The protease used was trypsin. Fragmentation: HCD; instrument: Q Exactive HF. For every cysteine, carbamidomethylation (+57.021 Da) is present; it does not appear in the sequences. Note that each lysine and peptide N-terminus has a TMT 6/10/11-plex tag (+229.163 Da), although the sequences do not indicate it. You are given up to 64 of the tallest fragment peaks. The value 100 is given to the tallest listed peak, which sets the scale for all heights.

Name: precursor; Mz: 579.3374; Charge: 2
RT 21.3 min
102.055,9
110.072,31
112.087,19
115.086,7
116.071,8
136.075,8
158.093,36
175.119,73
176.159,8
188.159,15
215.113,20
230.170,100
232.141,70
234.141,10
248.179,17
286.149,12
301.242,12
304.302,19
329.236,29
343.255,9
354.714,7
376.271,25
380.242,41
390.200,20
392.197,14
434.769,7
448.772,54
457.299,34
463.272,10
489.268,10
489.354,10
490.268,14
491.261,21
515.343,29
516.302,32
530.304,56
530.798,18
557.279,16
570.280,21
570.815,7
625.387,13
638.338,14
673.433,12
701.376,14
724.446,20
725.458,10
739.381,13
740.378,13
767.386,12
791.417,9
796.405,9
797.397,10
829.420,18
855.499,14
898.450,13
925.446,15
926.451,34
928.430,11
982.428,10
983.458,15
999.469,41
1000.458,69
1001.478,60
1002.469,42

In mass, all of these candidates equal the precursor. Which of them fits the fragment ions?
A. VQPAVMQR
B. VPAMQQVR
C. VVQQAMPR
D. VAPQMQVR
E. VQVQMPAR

Pick A, VQPAVMQR.

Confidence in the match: very strong
Marked peaks: cleaved tag at 230.170, y1 at 175.119, y1-NH3 at 158.093, b2 at 457.299, b1 at 329.236, b5 at 724.446, immonium R-NH3 at 112.087, y7 at 829.420, b6 at 855.499, y6 at 701.376, b4 at 625.387, a1 at 301.242, y2-NH3 at 286.149, precursor-NH3²⁺ at 570.815